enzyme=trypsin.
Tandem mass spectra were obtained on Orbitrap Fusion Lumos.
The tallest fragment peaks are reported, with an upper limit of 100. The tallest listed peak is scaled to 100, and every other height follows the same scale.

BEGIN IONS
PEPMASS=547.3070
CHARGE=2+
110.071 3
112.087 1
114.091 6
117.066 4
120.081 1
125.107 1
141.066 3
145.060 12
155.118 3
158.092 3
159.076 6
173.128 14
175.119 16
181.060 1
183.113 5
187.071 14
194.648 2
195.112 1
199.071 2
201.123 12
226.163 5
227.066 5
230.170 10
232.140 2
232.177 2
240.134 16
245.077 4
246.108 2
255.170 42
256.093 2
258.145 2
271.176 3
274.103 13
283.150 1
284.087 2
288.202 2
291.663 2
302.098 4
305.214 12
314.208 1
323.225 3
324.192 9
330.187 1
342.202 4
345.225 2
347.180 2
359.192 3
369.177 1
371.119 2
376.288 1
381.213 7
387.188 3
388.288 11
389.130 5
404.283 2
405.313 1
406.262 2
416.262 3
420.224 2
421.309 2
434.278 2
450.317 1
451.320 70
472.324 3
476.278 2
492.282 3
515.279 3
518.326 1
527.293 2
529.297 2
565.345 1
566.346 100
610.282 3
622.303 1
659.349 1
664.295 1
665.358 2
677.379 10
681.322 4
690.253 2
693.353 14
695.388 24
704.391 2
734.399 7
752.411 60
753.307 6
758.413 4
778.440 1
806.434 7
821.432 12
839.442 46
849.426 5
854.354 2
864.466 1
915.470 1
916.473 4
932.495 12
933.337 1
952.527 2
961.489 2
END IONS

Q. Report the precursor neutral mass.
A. 1092.599 Da; that is (m/z − 1.00728) times 2.

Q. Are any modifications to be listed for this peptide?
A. Yes, it has acetylation on the N-terminus and a TMTpro tag on K7.

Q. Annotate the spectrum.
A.
451.320: y1 +K(+304.21)
566.346: y2 +D
695.388: y3 +E
752.411: y4 +G
839.442: y5 +S
420.224: y5++
952.527: y6 +L
255.170: b2 +(+42.01)-VL
342.202: b3 +S
677.379: y3-H2O
734.399: y4-H2O
821.432: y5-H2O
324.192: b3-H2O
381.213: b4-H2O
114.091: a1
314.208: a3
117.066: int(SG-CO)
145.060: int(SG)
159.076: int(GE-CO)
173.128: int(LS-CO)
183.113: int(LS-H2O)
187.071: int(GE)
201.123: int(LS)
227.066: int(ED-H2O)
240.134: int(LSG-H2O)
245.077: int(ED)
256.093: int(SGE-H2O)
258.145: int(LSG)
274.103: int(SGE)
284.087: int(GED-H2O)
302.098: int(GED)
387.188: int(LSGE)
389.130: int(SGED)
305.214: whole tag

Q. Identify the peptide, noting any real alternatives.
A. (+42.01)-VLSGEDK(+304.21)
Certainty: firm

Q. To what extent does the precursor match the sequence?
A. Error in ppm: +0.6 (calculated m/z 547.3066).

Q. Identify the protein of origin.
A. Hemoglobin subunit alpha (Hba, P01942), residues 2 to 8; it is shared, with other genes numbering 7.

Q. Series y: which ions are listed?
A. y1, y2, y3, y4, y5 and y6.